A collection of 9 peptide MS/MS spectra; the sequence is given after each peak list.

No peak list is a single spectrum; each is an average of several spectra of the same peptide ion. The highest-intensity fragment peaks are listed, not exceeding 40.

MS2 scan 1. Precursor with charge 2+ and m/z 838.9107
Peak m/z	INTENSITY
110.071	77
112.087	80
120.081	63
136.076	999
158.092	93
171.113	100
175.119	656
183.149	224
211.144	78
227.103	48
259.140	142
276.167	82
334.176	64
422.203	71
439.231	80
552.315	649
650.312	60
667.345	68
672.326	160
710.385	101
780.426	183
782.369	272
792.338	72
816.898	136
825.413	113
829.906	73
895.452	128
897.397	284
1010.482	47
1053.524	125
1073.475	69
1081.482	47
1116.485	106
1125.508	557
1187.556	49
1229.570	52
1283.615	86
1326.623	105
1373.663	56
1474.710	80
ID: LGYPITDDLDIYTR plus a sodium ion in place of a proton (+21.982 Da), site not determined, probability 0.99
Organism: Escherichia coli
Interpreted peaks:
y1 +R	175.119
y2 +T	276.167
y3 +Y	439.231
y4 +I	552.315
y5 +D	667.345
y6 +L	780.426
y7 +D	895.452
y11²⁺	672.326
b2 +LG	171.113
b3 +Y	334.176
b7	782.369
b8 +D	897.397
b9 +L	1010.482
b10 +D	1125.508
y1-NH3	158.092
y2-NH3	259.140
y3-NH3	422.203
y5-NH3	650.312
y9-NH3	1116.485
y10-NH3	1229.570
y11-NH3	1326.623
prec-H2O²⁺	829.906
PI-CO internal	183.149
PI internal	211.144
R-NH3 immonium	112.087
Y immonium	136.076

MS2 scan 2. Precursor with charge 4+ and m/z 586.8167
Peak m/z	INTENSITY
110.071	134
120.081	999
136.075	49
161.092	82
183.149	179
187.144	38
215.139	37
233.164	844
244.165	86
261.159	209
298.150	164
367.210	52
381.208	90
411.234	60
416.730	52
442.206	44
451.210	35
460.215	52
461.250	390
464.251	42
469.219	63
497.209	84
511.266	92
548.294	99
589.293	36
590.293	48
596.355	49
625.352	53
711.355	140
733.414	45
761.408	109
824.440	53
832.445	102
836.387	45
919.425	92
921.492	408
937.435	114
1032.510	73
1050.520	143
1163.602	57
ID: LFSTGNHPIETLLPLYHLHAA, probability 0.90
Modified residues: none
Organism: Escherichia coli
Interpreted peaks:
y2 +AA	161.092
y3 +H	298.150
y4 +L	411.234
y5 +H	548.294
y6 +Y	711.355
y7 +L	824.440
y8 +P	921.492
y8²⁺	461.250
b2 +LF	261.159
b11-H2O²⁺	590.293
a2	233.164
TL-CO internal	187.144
TL internal	215.139
PLYH internal	511.266
PLYHLH internal	761.408
H immonium	110.071
F immonium	120.081
Y immonium	136.075

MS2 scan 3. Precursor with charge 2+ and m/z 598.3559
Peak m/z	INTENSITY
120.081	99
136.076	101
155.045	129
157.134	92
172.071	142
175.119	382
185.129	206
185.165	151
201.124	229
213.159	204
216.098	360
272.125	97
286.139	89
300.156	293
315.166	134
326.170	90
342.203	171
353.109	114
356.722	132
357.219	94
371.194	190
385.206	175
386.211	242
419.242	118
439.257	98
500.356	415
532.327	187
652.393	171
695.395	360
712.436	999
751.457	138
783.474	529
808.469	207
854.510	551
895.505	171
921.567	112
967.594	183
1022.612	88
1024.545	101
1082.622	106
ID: LDLAAPDIIVR, probability 0.99
Modified residues: none
Organism: Escherichia coli
Interpreted peaks:
y1 +R	175.119
y4 +IIV	500.356
y6 +PD	712.436
y6²⁺	356.722
y7 +A	783.474
y8 +A	854.510
y9 +L	967.594
y10 +D	1082.622
b3 +LDL	342.203
y8-NH3²⁺	419.242
a2	201.124
LA-CO internal	157.134
LA internal	185.129
IV-CO internal	185.165
IV internal	213.159
DLA internal	300.156
PDI internal	326.170
DLAA internal	371.194
PDII internal	439.257
y6²⁺ iso1	357.219

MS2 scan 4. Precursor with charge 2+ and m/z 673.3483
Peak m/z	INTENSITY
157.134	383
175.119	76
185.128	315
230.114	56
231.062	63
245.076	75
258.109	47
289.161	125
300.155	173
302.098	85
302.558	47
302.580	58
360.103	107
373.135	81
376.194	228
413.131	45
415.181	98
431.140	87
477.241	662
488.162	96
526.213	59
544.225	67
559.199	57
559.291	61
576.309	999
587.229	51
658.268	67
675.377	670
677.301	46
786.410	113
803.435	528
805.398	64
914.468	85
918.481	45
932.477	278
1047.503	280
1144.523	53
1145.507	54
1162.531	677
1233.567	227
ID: LDAQLKEQMNR, probability 0.90
Modified residues: none
Organism: Escherichia coli
Interpreted peaks:
y1 +R	175.119
y2 +N	289.161
y5 +EQM	677.301
y6 +K	805.398
y7 +L	918.481
y9²⁺ +AQ	559.291
b3 +LDA	300.155

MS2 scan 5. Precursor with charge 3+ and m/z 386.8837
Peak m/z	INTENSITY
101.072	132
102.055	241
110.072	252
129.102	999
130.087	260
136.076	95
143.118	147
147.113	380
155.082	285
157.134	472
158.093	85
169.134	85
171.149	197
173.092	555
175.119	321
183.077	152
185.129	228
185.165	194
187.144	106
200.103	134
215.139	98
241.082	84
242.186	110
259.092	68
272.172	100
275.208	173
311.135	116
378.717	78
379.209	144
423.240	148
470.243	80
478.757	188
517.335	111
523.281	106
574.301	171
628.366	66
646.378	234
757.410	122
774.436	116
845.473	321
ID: LAEAQEELKK, probability 0.99
Modified residues: none
Organism: Escherichia coli
Interpreted peaks:
y1 +K	147.113
y2 +K	275.208
y4 +EL	517.335
y5 +E	646.378
y6 +Q	774.436
y7 +A	845.473
y7²⁺	423.240
y9²⁺ +AE	523.281
b2 +LA	185.129
y1-H2O	129.102
y1-NH3	130.087
y5-H2O	628.366
y6-NH3	757.410
y6-H2O²⁺	378.717
y6-NH3²⁺	379.209
y8-H2O²⁺	478.757
a2	157.134
Q immonium	101.072
E immonium	102.055

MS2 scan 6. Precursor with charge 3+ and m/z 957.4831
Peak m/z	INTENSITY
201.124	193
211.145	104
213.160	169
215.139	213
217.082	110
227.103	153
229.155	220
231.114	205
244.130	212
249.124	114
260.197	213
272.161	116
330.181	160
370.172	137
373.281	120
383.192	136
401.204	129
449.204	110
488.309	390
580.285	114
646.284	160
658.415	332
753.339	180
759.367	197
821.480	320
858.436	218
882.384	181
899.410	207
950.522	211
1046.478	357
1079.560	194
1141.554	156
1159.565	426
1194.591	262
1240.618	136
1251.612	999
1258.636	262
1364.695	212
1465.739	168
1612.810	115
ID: LASEPSGQEFLVFTLGDEEYGIDILK, probability 0.99
Modified residues: none
Organism: Escherichia coli
Interpreted peaks:
y2 +LK	260.197
y3 +I	373.281
y4 +D	488.309
y6 +GI	658.415
y7 +Y	821.480
y8 +E	950.522
y9 +E	1079.560
y10 +D	1194.591
y11 +G	1251.612
y12 +L	1364.695
y13 +T	1465.739
y14 +F	1612.810
b3 +LAS	272.161
b4 +E	401.204
b9	899.410
b10 +F	1046.478
b11 +L	1159.565
b12 +V	1258.636
b4-H2O	383.192
b8-NH3	753.339
b9-NH3	882.384
b11-H2O	1141.554
b12-H2O	1240.618
LV internal	213.160
TL internal	215.139
SE internal	217.082
EP internal	227.103
FT-H2O internal	231.114
FT internal	249.124
PSGQ internal	370.172
YGID internal	449.204
PSGQEF internal	646.284

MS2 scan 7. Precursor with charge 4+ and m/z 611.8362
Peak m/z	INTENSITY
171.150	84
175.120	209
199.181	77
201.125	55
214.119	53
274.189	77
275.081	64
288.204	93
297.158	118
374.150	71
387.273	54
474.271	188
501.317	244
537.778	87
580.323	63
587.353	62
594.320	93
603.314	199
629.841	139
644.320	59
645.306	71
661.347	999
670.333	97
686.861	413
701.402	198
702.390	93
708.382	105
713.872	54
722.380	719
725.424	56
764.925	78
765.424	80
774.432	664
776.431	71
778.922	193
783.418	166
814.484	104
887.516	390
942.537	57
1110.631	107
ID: LGSQFHIPHGLAN(deam)ALLIC(cam)NVIR, probability 0.99
Modified residues: deamidation on N13 and carbamidomethylation on C18
Organism: Escherichia coli
Interpreted peaks:
y1 +R	175.120
y2 +I	288.204
y3 +V	387.273
y4 +N	501.317
y5 +C(cam)	661.347
y6 +I	774.432
y7 +L	887.516
b6	670.333
b7 +I	783.418
b10²⁺ +PHG	537.778
b11²⁺ +L	594.320
b12²⁺ +A	629.841
y5-NH3	644.320
b14-H2O²⁺	713.872
NV internal	214.119
C(cam)N internal	275.081
C(cam)NV internal	374.150

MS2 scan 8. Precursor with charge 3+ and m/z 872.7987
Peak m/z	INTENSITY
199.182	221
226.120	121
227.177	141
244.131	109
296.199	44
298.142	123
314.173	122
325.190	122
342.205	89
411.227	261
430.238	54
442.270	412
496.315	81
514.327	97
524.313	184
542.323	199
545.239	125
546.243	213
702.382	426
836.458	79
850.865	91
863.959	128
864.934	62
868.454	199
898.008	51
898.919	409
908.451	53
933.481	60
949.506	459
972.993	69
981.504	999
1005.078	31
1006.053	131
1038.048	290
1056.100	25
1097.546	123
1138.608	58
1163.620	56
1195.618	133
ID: LIDSIIPEPLGGAHRNPEAM(ox)AASLK, probability 0.90
Modified residues: oxidation on M20
Organism: Escherichia coli
Interpreted peaks:
y9	933.481
y17²⁺	868.454
y19²⁺ +PE	981.504
y20²⁺ +I	1038.048
y23²⁺ +DSI	1195.618
b2 +LI	227.177
b3 +D	342.205
b5 +SI	542.323
y17-CH4SO²⁺	836.458
y19-CH4SO²⁺	949.506
y19-NH3²⁺	972.993
y20-CH4SO²⁺	1006.053
y23-CH4SO²⁺	1163.620
b4-H2O	411.227
b5-H2O	524.313
a2	199.182
a5	514.327
PEA internal	298.142
PLGG internal	325.190

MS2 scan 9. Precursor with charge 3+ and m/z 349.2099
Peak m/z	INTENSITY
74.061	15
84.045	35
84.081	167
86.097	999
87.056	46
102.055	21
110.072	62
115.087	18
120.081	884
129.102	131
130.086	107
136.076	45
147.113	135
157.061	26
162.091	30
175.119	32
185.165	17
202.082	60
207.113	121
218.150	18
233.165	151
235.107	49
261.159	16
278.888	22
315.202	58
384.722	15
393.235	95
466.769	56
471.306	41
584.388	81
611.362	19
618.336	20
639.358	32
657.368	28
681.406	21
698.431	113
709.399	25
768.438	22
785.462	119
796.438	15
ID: LFSNLRPAK, probability 0.99
Modified residues: none
Organism: Escherichia coli
Interpreted peaks:
y1 +K	147.113
y1²⁺	74.061
y2 +A	218.150
y3 +P	315.202
y4 +R	471.306
y5 +L	584.388
y6 +N	698.431
y7 +S	785.462
y7²⁺	393.235
y8²⁺ +F	466.769
b2 +LF	261.159
y1-H2O	129.102
y1-NH3	130.086
y6-NH3	681.406
y7-NH3	768.438
y7-NH3²⁺	384.722
a2	233.165
SN internal	202.082
FS-CO internal	207.113
FS internal	235.107
K-NH3 immonium	84.081
L/I immonium	86.097
N immonium	87.056
F immonium	120.081

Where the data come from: Derived from Escherichia coli. Fragment ions were generated by HCD.